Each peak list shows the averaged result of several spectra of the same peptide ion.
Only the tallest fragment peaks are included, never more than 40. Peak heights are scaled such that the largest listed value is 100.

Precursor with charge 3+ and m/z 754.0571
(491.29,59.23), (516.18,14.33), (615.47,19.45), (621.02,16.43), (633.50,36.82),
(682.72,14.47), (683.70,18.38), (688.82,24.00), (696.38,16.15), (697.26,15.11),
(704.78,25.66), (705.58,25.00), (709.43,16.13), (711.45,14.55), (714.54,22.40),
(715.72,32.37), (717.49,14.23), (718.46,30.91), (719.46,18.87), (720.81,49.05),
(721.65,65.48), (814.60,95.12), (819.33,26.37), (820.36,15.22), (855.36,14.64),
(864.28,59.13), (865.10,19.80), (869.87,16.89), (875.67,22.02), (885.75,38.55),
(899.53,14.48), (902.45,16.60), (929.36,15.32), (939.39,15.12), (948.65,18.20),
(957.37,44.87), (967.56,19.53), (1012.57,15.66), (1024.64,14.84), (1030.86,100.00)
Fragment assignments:
* 491.29 = y4
* 718.46 = y6 +NI
* 819.33 = y7 +T
* 714.54 = y13²⁺
* 814.60 = y15²⁺ +IS
* 864.28 = y16²⁺ +V
* 899.53 = y17²⁺ +A
* 957.37 = y18²⁺ +D
* 1030.86 = y19²⁺ +F
* 721.65 = b14²⁺
* 885.75 = b17²⁺ +TNI
* 929.36 = b18²⁺ +S
* 633.50 = b6 or b12-H2O²⁺
* 719.46 = y6 isotope
* 820.36 = y7 isotope
Interpretation: SLFDAVISEIAHASTNISQTR
Certainty: 0.99
Other contenders: -
Modified residues: none; Chemical formula: C97H158N28O34; Intensity explained: 57%; Bonds covered: 10 of 20

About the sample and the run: The material is from Plasmodium falciparum. The method of fragmentation was CID. MS2 resolution: low (0.5 m/z tolerance).